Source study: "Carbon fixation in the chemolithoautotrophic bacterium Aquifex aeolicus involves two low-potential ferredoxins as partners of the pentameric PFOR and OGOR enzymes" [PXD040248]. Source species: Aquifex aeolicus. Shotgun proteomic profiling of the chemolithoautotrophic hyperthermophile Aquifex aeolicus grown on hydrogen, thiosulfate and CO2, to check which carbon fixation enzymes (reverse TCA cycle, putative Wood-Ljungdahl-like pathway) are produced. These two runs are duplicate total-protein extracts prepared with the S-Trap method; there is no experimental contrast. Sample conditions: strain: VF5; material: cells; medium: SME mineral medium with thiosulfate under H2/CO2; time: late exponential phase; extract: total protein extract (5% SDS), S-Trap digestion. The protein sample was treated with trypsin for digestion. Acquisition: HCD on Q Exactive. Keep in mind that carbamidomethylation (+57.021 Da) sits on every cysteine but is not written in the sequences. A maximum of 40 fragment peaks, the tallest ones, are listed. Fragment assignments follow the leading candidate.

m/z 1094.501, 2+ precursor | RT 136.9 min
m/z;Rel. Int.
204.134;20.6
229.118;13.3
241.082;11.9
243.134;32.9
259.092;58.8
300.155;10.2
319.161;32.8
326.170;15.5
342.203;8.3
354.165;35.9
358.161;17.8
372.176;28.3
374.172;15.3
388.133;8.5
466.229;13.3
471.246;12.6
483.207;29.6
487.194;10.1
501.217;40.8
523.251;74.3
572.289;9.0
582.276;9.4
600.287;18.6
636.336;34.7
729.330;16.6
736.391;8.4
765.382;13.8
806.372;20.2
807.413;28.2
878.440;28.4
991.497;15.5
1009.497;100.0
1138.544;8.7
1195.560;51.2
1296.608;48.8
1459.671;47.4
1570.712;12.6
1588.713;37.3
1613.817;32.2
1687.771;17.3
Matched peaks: y2 204.134, y3 319.161, y4 466.229, y5 523.251, y6 636.336, y7 765.382, y9 1009.497, y10 1138.544, y11 1195.560, y12 1296.608, y13 1459.671, y14 1588.713, y15 1687.771, b2 259.092, b3 372.176, b4 501.217, b5 600.287, b6 729.330, y14-18 1570.712, b2-18 241.082, b3-18 354.165, b4-18 483.207, b5-18 582.276, a5 572.289, int EV 229.118, int EI 243.134, int EIG 300.155, int IEV 342.203, int EVE 358.161, int EPF 374.172, int EIEV 471.246
Sequence: EEIEVEYTGEPFEIGFN[+0.9840]GK, probability 99%
Modifications: deamidation on N17
Chemical formula: C99H142N20O36
Calculated monoisotopic mass: 2186.9896 Da
Explained intensity: 84%
Bonds covered: 15 of 18
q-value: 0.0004
Protein: Beta sliding clamp (dnaN, O67725)
Protein's organism: Aquifex aeolicus